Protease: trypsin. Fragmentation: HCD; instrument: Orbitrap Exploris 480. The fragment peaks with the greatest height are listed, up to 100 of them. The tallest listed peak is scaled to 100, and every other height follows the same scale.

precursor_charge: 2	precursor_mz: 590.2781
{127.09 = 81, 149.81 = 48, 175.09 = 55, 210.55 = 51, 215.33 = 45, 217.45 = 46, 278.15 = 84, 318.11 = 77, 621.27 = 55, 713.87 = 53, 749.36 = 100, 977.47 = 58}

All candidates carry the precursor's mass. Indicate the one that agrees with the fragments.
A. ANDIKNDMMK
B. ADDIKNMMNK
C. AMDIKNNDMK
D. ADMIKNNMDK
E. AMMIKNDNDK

Answer: C (AMDIKNNDMK). Series b and y, matched ions: 1 for A, 0 for B, 5 for C, 3 for D and 1 for E.

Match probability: 99%
What each peak is: 278.15 = y2, 621.27 = y5, 749.36 = y6, 977.47 = y8, 318.11 = b3, 175.09 = a2